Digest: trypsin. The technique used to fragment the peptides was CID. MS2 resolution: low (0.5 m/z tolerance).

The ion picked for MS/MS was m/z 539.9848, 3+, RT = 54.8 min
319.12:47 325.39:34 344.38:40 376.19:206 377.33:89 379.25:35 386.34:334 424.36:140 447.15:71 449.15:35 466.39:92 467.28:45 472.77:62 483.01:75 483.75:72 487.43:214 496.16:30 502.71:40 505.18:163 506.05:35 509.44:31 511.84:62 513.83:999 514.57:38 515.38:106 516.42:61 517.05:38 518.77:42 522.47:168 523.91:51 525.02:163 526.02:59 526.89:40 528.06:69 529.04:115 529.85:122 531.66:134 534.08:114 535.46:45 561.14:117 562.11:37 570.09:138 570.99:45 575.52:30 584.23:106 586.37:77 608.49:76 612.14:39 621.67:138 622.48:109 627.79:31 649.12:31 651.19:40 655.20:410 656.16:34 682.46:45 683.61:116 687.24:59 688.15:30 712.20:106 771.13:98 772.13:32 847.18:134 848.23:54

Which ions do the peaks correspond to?
376.19: y1 | 386.34: y5^2 | 424.36: b6^2 | 447.15: y2 | 466.39: y6^2 | 529.04: b8^2 | 534.08: prec-18^3 | 561.14: y3 | 562.11: y3 13C | 570.09: b4-18 | 570.99: b4-18 13C | 621.67: b10^2 | 651.19: y10^2 | 687.24: b5 | 688.15: b5 13C | 771.13: y5 | 772.13: y5 13C | 847.18: b6 | 848.23: b6 13C

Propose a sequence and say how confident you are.
(+229.16)-SALSVC(+57.02)PLNAK(+229.16) [99%]

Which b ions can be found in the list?
b5, b6, b8 and b10.

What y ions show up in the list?
y1, y2, y3, y5, y6 and y10.